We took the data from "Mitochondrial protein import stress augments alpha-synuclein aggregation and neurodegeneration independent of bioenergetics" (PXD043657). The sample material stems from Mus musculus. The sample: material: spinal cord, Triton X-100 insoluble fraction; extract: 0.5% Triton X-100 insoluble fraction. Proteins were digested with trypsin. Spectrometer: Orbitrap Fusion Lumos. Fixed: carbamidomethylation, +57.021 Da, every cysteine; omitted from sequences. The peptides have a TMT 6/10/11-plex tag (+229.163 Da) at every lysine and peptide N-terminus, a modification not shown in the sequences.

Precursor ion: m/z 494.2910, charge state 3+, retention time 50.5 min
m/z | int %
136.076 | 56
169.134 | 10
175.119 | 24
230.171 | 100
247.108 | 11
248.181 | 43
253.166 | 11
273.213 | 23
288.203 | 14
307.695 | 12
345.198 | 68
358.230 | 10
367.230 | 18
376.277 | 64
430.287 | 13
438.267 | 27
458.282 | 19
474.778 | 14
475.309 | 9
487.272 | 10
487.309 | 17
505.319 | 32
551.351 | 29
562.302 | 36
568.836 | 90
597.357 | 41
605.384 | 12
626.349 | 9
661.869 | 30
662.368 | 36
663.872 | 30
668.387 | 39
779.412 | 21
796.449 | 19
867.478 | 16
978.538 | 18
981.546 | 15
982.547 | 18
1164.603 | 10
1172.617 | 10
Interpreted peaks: 136.076 (imm. Y); 230.171 (cleaved tag); 253.166 (y2^2); 307.695 (b3^2); 345.198 (b1); 376.277 (y1); 430.287 (a2); 458.282 (b2); 487.309 (y2-H2O); 505.319 (y2); 568.836 (y7^2); 597.357 (b3-NH3); 668.387 (y3); 779.412 (y4-NH3); 796.449 (y4); 867.478 (y5)
Candidate: DIRAQYEK (0.99)
Modifications: only the fixed ones
Formula: C60[13C]8H111N15[15N]2O19
Calculated monoisotopic mass: 1479.8451 Da
Precursor error: +4.1 ppm
Bond coverage: 7 of 7
From protein: Neurofilament light polypeptide (Nefl, P08551)
Protein positions: 261-268
Order not fixed by the main ion series: none